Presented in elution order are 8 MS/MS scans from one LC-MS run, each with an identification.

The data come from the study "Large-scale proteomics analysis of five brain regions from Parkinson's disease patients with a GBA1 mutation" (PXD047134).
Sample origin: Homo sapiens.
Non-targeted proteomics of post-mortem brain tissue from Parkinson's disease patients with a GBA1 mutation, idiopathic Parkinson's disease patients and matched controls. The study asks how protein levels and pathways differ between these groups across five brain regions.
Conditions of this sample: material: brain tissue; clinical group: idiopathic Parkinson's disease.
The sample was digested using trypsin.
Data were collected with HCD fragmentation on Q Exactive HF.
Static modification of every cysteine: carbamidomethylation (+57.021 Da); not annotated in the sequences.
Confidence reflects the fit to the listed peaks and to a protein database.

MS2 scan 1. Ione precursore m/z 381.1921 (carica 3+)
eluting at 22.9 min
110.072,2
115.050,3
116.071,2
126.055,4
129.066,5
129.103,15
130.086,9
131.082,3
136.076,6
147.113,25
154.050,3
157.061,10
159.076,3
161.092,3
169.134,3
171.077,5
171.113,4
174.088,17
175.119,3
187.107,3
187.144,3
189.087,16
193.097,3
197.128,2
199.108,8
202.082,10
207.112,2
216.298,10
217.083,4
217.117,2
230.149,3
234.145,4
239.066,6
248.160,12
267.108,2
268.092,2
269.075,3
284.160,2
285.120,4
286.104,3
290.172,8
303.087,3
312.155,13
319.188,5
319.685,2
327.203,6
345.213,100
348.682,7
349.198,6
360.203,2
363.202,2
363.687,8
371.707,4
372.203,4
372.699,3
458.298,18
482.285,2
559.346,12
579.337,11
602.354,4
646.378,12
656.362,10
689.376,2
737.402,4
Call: SESTGTPGHLR
Match probability: 90%
Fragment matches:
110.072,2 = Imm-H
115.050,3 = n/a
116.071,2 = n/a
126.055,4 = n/a
129.066,5 = n/a
129.103,15 = n/a
130.086,9 = n/a
131.082,3 = n/a
136.076,6 = n/a
147.113,25 = n/a
154.050,3 = n/a
157.061,10 = n/a
159.076,3 = n/a
161.092,3 = n/a
169.134,3 = n/a
171.077,5 = n/a
171.113,4 = n/a
174.088,17 = n/a
175.119,3 = y1
187.107,3 = n/a
187.144,3 = n/a
189.087,16 = a2
193.097,3 = n/a
197.128,2 = n/a
199.108,8 = n/a
202.082,10 = n/a
207.112,2 = n/a
216.298,10 = n/a
217.083,4 = b2
217.117,2 = n/a
230.149,3 = n/a
234.145,4 = n/a
239.066,6 = n/a
248.160,12 = n/a
267.108,2 = n/a
268.092,2 = n/a
269.075,3 = n/a
284.160,2 = n/a
285.120,4 = n/a
286.104,3 = b3-H2O
290.172,8 = y5++
303.087,3 = n/a
312.155,13 = n/a
319.188,5 = n/a
319.685,2 = n/a
327.203,6 = n/a
345.213,100 = n/a
348.682,7 = n/a
349.198,6 = n/a
360.203,2 = y7-H2O++
363.202,2 = n/a
363.687,8 = n/a
371.707,4 = n/a
372.203,4 = n/a
372.699,3 = n/a
458.298,18 = n/a
482.285,2 = y4
559.346,12 = n/a
579.337,11 = y5
602.354,4 = n/a
646.378,12 = n/a
656.362,10 = n/a
689.376,2 = n/a
737.402,4 = y7

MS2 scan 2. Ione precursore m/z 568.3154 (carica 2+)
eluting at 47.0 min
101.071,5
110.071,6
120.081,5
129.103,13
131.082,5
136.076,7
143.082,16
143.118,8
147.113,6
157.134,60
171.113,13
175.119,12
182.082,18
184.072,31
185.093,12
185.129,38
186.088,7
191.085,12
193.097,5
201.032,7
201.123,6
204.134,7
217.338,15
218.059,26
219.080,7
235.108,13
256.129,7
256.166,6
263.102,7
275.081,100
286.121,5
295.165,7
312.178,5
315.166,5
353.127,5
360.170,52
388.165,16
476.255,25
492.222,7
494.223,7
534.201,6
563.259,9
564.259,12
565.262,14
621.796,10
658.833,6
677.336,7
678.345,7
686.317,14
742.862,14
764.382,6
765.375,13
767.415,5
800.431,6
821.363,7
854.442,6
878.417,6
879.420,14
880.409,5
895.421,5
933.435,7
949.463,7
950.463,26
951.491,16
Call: ALPSTGPHSLR
Match probability: 90%
Fragment matches:
101.071,5 = n/a
110.071,6 = Imm-H
120.081,5 = n/a
129.103,13 = n/a
131.082,5 = n/a
136.076,7 = n/a
143.082,16 = n/a
143.118,8 = n/a
147.113,6 = n/a
157.134,60 = a2
171.113,13 = n/a
175.119,12 = y1
182.082,18 = n/a
184.072,31 = n/a
185.093,12 = n/a
185.129,38 = b2
186.088,7 = n/a
191.085,12 = n/a
193.097,5 = n/a
201.032,7 = n/a
201.123,6 = n/a
204.134,7 = n/a
217.338,15 = n/a
218.059,26 = n/a
219.080,7 = n/a
235.108,13 = n/a
256.129,7 = n/a
256.166,6 = n/a
263.102,7 = n/a
275.081,100 = n/a
286.121,5 = n/a
295.165,7 = n/a
312.178,5 = n/a
315.166,5 = n/a
353.127,5 = n/a
360.170,52 = n/a
388.165,16 = n/a
476.255,25 = y9++
492.222,7 = n/a
494.223,7 = n/a
534.201,6 = n/a
563.259,9 = n/a
564.259,12 = n/a
565.262,14 = n/a
621.796,10 = n/a
658.833,6 = n/a
677.336,7 = n/a
678.345,7 = n/a
686.317,14 = n/a
742.862,14 = n/a
764.382,6 = n/a
765.375,13 = n/a
767.415,5 = y7
800.431,6 = n/a
821.363,7 = n/a
854.442,6 = y8
878.417,6 = n/a
879.420,14 = n/a
880.409,5 = n/a
895.421,5 = n/a
933.435,7 = n/a
949.463,7 = n/a
950.463,26 = n/a
951.491,16 = y9

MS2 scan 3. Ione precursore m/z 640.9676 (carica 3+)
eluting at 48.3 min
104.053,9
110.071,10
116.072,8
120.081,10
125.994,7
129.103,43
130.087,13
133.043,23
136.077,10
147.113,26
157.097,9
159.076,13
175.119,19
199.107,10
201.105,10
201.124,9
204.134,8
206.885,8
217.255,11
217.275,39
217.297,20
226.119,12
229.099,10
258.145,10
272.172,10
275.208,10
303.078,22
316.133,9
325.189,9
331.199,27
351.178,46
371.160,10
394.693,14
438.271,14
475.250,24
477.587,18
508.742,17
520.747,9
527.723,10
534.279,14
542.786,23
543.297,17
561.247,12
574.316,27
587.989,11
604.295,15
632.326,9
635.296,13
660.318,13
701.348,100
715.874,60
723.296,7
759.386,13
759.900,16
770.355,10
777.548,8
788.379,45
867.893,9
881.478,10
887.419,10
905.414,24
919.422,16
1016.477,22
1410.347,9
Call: DKTESVTSGPMSPEGSPSK
Match probability: 99%
Fragment matches:
104.053,9 = Imm-M
110.071,10 = n/a
116.072,8 = n/a
120.081,10 = n/a
125.994,7 = n/a
129.103,43 = y1-H2O
130.087,13 = y1-NH3
133.043,23 = n/a
136.077,10 = n/a
147.113,26 = y1
157.097,9 = y3-H2O++
159.076,13 = n/a
175.119,19 = n/a
199.107,10 = n/a
201.105,10 = y4-NH3++
201.124,9 = VT internal
204.134,8 = n/a
206.885,8 = n/a
217.255,11 = n/a
217.275,39 = n/a
217.297,20 = n/a
226.119,12 = b2-H2O
229.099,10 = b4-NH3++
258.145,10 = n/a
272.172,10 = n/a
275.208,10 = n/a
303.078,22 = n/a
316.133,9 = PMS internal
325.189,9 = n/a
331.199,27 = y3
351.178,46 = y7++
371.160,10 = SPEG internal
394.693,14 = y8++
438.271,14 = n/a
475.250,24 = y5
477.587,18 = n/a
508.742,17 = y10++
520.747,9 = n/a
527.723,10 = n/a
534.279,14 = n/a
542.786,23 = n/a
543.297,17 = n/a
561.247,12 = b5
574.316,27 = n/a
587.989,11 = n/a
604.295,15 = y6
632.326,9 = a6
635.296,13 = precursor-NH3+++
660.318,13 = b6
701.348,100 = y7
715.874,60 = n/a
723.296,7 = n/a
759.386,13 = n/a
759.900,16 = n/a
770.355,10 = n/a
777.548,8 = n/a
788.379,45 = y8
867.893,9 = n/a
881.478,10 = n/a
887.419,10 = b9-H2O
905.414,24 = b9
919.422,16 = y9
1016.477,22 = y10
1410.347,9 = n/a

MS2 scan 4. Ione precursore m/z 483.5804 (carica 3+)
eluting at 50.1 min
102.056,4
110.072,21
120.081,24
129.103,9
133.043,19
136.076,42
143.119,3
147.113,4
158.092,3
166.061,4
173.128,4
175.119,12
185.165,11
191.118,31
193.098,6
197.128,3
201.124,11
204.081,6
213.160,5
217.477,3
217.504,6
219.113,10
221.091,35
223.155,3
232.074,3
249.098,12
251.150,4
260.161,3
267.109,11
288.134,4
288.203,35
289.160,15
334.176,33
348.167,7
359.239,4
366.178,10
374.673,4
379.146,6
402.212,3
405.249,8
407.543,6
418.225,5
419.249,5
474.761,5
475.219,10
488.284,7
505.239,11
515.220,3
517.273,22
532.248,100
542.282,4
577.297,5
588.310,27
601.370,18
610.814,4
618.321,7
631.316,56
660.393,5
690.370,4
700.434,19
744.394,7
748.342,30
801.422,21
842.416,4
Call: DLHIQSHISENR
Match probability: 90%
Fragment matches:
102.056,4 = Imm-E
110.072,21 = Imm-H
120.081,24 = n/a
129.103,9 = n/a
133.043,19 = n/a
136.076,42 = n/a
143.119,3 = n/a
147.113,4 = n/a
158.092,3 = y1-NH3
166.061,4 = n/a
173.128,4 = n/a
175.119,12 = y1
185.165,11 = n/a
191.118,31 = n/a
193.098,6 = n/a
197.128,3 = n/a
201.124,11 = a2
204.081,6 = n/a
213.160,5 = n/a
217.477,3 = n/a
217.504,6 = n/a
219.113,10 = n/a
221.091,35 = n/a
223.155,3 = n/a
232.074,3 = n/a
249.098,12 = n/a
251.150,4 = n/a
260.161,3 = n/a
267.109,11 = n/a
288.134,4 = n/a
288.203,35 = n/a
289.160,15 = y2
334.176,33 = n/a
348.167,7 = b3-H2O
359.239,4 = n/a
366.178,10 = b3
374.673,4 = n/a
379.146,6 = n/a
402.212,3 = n/a
405.249,8 = n/a
407.543,6 = y10+++
418.225,5 = n/a
419.249,5 = n/a
474.761,5 = n/a
475.219,10 = n/a
488.284,7 = n/a
505.239,11 = y4
515.220,3 = n/a
517.273,22 = n/a
532.248,100 = n/a
542.282,4 = y9++
577.297,5 = n/a
588.310,27 = n/a
601.370,18 = n/a
610.814,4 = y10++
618.321,7 = y5
631.316,56 = n/a
660.393,5 = n/a
690.370,4 = n/a
700.434,19 = n/a
744.394,7 = n/a
748.342,30 = n/a
801.422,21 = n/a
842.416,4 = y7
Likely co-fragmented peptide: EHVIEALR (2+, m/z 483.77): b2 267.109, y2 288.203, y3 359.239, y4 488.284, y5 601.370, y6 700.434

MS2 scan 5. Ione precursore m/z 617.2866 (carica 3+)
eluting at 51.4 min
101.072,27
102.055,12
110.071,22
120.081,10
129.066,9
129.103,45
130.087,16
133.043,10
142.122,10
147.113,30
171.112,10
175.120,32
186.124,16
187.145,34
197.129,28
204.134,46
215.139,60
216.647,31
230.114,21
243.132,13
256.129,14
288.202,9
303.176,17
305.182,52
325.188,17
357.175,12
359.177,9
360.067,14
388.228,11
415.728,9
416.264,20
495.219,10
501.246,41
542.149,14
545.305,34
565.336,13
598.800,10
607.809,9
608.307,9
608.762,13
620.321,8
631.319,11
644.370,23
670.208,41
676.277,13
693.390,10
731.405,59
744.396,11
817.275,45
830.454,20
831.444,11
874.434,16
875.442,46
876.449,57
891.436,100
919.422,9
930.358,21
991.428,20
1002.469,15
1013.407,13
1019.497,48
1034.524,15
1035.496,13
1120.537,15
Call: IEESETIEDSSNQAAAR
Match probability: 90%
Fragment matches:
101.072,27 = Imm-Q
102.055,12 = Imm-E
110.071,22 = n/a
120.081,10 = n/a
129.066,9 = n/a
129.103,45 = n/a
130.087,16 = n/a
133.043,10 = n/a
142.122,10 = n/a
147.113,30 = n/a
171.112,10 = n/a
175.120,32 = y1
186.124,16 = n/a
187.145,34 = n/a
197.129,28 = n/a
204.134,46 = n/a
215.139,60 = a2
216.647,31 = n/a
230.114,21 = n/a
243.132,13 = b2
256.129,14 = n/a
288.202,9 = n/a
303.176,17 = n/a
305.182,52 = n/a
325.188,17 = n/a
357.175,12 = n/a
359.177,9 = n/a
360.067,14 = n/a
388.228,11 = y4
415.728,9 = n/a
416.264,20 = n/a
495.219,10 = n/a
501.246,41 = n/a
542.149,14 = n/a
545.305,34 = n/a
565.336,13 = n/a
598.800,10 = n/a
607.809,9 = n/a
608.307,9 = n/a
608.762,13 = n/a
620.321,8 = n/a
631.319,11 = n/a
644.370,23 = n/a
670.208,41 = n/a
676.277,13 = n/a
693.390,10 = n/a
731.405,59 = n/a
744.396,11 = n/a
817.275,45 = n/a
830.454,20 = n/a
831.444,11 = n/a
874.434,16 = n/a
875.442,46 = n/a
876.449,57 = n/a
891.436,100 = n/a
919.422,9 = y9
930.358,21 = n/a
991.428,20 = n/a
1002.469,15 = n/a
1013.407,13 = n/a
1019.497,48 = n/a
1034.524,15 = n/a
1035.496,13 = n/a
1120.537,15 = n/a

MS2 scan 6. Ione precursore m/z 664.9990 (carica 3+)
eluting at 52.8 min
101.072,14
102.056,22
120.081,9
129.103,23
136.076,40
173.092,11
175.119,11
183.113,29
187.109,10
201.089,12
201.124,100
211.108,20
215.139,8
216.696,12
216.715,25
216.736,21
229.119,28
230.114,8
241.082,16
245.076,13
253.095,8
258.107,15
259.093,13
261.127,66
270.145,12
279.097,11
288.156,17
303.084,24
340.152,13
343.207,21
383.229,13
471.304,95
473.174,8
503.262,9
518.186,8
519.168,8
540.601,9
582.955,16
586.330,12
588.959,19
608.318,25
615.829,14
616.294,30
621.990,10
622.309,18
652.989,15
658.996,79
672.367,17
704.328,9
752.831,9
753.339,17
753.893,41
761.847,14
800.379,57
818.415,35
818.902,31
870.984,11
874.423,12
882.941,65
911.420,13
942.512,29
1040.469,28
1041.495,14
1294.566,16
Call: EVEEYKNFRPDDPARK
Match probability: 90%
Fragment matches:
101.072,14 = n/a
102.056,22 = a1
120.081,9 = Imm-F
129.103,23 = y1-H2O
136.076,40 = Imm-Y
173.092,11 = n/a
175.119,11 = n/a
183.113,29 = n/a
187.109,10 = n/a
201.089,12 = n/a
201.124,100 = a2
211.108,20 = b2-H2O
215.139,8 = n/a
216.696,12 = n/a
216.715,25 = n/a
216.736,21 = n/a
229.119,28 = b2
230.114,8 = n/a
241.082,16 = EE-H2O internal
245.076,13 = n/a
253.095,8 = n/a
258.107,15 = n/a
259.093,13 = EE internal
261.127,66 = n/a
270.145,12 = n/a
279.097,11 = n/a
288.156,17 = n/a
303.084,24 = n/a
340.152,13 = b3-H2O
343.207,21 = n/a
383.229,13 = n/a
471.304,95 = y4
473.174,8 = n/a
503.262,9 = n/a
518.186,8 = n/a
519.168,8 = n/a
540.601,9 = n/a
582.955,16 = n/a
586.330,12 = y5
588.959,19 = y14+++
608.318,25 = y10++
615.829,14 = n/a
616.294,30 = n/a
621.990,10 = n/a
622.309,18 = n/a
652.989,15 = n/a
658.996,79 = precursor-H2O+++
672.367,17 = y11++
704.328,9 = b11++
752.831,9 = b12-H2O++
753.339,17 = b12-NH3++
753.893,41 = y12++
761.847,14 = b12++
800.379,57 = n/a
818.415,35 = y13++
818.902,31 = n/a
870.984,11 = n/a
874.423,12 = y14-NH3++
882.941,65 = y14++
911.420,13 = n/a
942.512,29 = n/a
1040.469,28 = n/a
1041.495,14 = n/a
1294.566,16 = n/a

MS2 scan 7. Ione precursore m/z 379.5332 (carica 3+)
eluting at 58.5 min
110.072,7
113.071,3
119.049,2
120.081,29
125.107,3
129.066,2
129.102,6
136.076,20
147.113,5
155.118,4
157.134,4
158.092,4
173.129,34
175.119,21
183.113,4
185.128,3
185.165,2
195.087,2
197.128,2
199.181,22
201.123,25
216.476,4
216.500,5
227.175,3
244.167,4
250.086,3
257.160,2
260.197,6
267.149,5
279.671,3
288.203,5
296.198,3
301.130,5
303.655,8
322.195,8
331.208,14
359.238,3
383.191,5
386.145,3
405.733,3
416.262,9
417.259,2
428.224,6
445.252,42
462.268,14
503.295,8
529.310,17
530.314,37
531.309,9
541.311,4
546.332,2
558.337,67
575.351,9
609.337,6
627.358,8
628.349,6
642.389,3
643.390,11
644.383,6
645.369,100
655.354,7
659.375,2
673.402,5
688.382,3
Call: YYHGISGALR
Match probability: 90%
Fragment matches:
110.072,7 = Imm-H
113.071,3 = n/a
119.049,2 = n/a
120.081,29 = n/a
125.107,3 = n/a
129.066,2 = n/a
129.102,6 = n/a
136.076,20 = Imm-Y
147.113,5 = n/a
155.118,4 = n/a
157.134,4 = n/a
158.092,4 = y1-NH3
173.129,34 = n/a
175.119,21 = y1
183.113,4 = n/a
185.128,3 = n/a
185.165,2 = n/a
195.087,2 = n/a
197.128,2 = n/a
199.181,22 = n/a
201.123,25 = n/a
216.476,4 = n/a
216.500,5 = n/a
227.175,3 = n/a
244.167,4 = n/a
250.086,3 = n/a
257.160,2 = n/a
260.197,6 = n/a
267.149,5 = n/a
279.671,3 = n/a
288.203,5 = y2
296.198,3 = n/a
301.130,5 = n/a
303.655,8 = n/a
322.195,8 = n/a
331.208,14 = n/a
359.238,3 = y3
383.191,5 = n/a
386.145,3 = n/a
405.733,3 = y8++
416.262,9 = y4
417.259,2 = n/a
428.224,6 = n/a
445.252,42 = n/a
462.268,14 = n/a
503.295,8 = y5
529.310,17 = n/a
530.314,37 = n/a
531.309,9 = n/a
541.311,4 = n/a
546.332,2 = n/a
558.337,67 = n/a
575.351,9 = n/a
609.337,6 = n/a
627.358,8 = n/a
628.349,6 = n/a
642.389,3 = n/a
643.390,11 = n/a
644.383,6 = n/a
645.369,100 = n/a
655.354,7 = n/a
659.375,2 = n/a
673.402,5 = y7
688.382,3 = n/a

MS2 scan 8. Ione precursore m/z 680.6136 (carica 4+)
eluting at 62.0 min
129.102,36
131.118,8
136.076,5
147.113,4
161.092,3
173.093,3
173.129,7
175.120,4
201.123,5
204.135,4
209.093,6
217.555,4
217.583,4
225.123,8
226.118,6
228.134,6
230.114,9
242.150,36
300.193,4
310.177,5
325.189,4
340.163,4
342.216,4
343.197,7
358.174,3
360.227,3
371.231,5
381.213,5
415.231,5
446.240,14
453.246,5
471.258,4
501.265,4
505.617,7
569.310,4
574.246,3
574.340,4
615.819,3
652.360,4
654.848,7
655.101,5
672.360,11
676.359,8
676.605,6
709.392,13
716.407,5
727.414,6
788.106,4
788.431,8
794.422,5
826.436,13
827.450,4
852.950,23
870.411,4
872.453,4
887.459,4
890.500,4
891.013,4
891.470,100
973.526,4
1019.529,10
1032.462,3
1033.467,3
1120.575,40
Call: NKDTDISIKPEGVREPDKPAPVEGK
Match probability: 90%
Fragment matches:
129.102,36 = y1-H2O
131.118,8 = n/a
136.076,5 = n/a
147.113,4 = y1
161.092,3 = n/a
173.093,3 = n/a
173.129,7 = n/a
175.120,4 = n/a
201.123,5 = n/a
204.135,4 = y2
209.093,6 = n/a
217.555,4 = n/a
217.583,4 = n/a
225.123,8 = n/a
226.118,6 = b2-NH3
228.134,6 = n/a
230.114,9 = b4++
242.150,36 = n/a
300.193,4 = n/a
310.177,5 = n/a
325.189,4 = n/a
340.163,4 = b3-H2O
342.216,4 = n/a
343.197,7 = n/a
358.174,3 = b3
360.227,3 = n/a
371.231,5 = n/a
381.213,5 = n/a
415.231,5 = n/a
446.240,14 = n/a
453.246,5 = n/a
471.258,4 = n/a
501.265,4 = n/a
505.617,7 = n/a
569.310,4 = n/a
574.246,3 = b5
574.340,4 = n/a
615.819,3 = n/a
652.360,4 = n/a
654.848,7 = n/a
655.101,5 = n/a
672.360,11 = n/a
676.359,8 = precursor-NH3++++
676.605,6 = precursor-NH3++++ isotope
709.392,13 = n/a
716.407,5 = n/a
727.414,6 = n/a
788.106,4 = y22+++
788.431,8 = n/a
794.422,5 = n/a
826.436,13 = y23+++
827.450,4 = n/a
852.950,23 = y16++
870.411,4 = b8-NH3
872.453,4 = n/a
887.459,4 = b8
890.500,4 = n/a
891.013,4 = n/a
891.470,100 = n/a
973.526,4 = y18++
1019.529,10 = n/a
1032.462,3 = n/a
1033.467,3 = n/a
1120.575,40 = n/a
Likely co-fragmented peptide: IQTQPGYANTLR (2+, m/z 681.36): y1 175.120, b2 242.150, b3 343.197, b4 471.258, y7 794.422, y8 891.470, y9 1019.529, y10 1120.575